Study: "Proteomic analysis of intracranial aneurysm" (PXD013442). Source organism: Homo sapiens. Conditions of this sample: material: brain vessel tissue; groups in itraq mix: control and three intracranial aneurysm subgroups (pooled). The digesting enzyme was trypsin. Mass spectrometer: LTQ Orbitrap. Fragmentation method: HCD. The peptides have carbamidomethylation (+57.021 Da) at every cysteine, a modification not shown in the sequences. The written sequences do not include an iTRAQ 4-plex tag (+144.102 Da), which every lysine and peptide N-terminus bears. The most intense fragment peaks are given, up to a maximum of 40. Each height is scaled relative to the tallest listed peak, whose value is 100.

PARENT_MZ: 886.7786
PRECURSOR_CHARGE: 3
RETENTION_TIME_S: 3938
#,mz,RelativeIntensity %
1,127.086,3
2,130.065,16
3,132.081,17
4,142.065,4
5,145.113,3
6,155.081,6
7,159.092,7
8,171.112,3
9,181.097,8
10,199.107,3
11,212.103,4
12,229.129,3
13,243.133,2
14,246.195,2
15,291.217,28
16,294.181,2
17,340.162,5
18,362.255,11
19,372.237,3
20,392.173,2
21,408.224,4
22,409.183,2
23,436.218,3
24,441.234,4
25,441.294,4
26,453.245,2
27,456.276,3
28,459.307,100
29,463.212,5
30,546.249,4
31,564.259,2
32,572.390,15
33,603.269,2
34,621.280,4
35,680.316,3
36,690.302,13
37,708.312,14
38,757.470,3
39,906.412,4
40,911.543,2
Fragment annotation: 291.217 y(1) | 362.255 y(2) | 459.307 y(3) | 572.390 y(4) | 757.470 y(6) | 911.543 y(8) | 456.276 y(8)++ | 392.173 b(2) | 463.212 b(3) | 564.259 b(4) | 621.280 b(5) | 708.312 b(6) | 906.412 b(8) | 441.294 y(3)-H2O | 546.249 b(4)-H2O | 603.269 b(5)-H2O | 690.302 b(6)-H2O | 680.316 a(6) | 127.086 int GP-CO | 155.081 int GP | 171.112 int PT-CO | 181.097 int PT-H2O | 199.107 int PT | 212.103 int GGP | 243.133 int LE | 340.162 int PGGQ | 441.234 int PTLE | 453.245 int PGGQL | 159.092 W immonium
Peptide call: CSATGSPTPTLEWTGGPGGQLPAK
Probability correct: 99%
Modified residues: only the fixed ones
Molecular formula: C110[13C]6H184N30[15N]2O37S
Theoretical neutral mass: 2657.3363 Da
Precursor mass error: -8.4 ppm
Matched intensity: 82%
Cleavages seen: 12 of 23
Protein: Basement membrane-specific heparan sulfate proteoglycan core protein (HSPG2, P98160)
Protein positions: 1887-1910
Order taken from the database: C1-S2, P7-T8, P9-G16, P17-G18, G19-Q20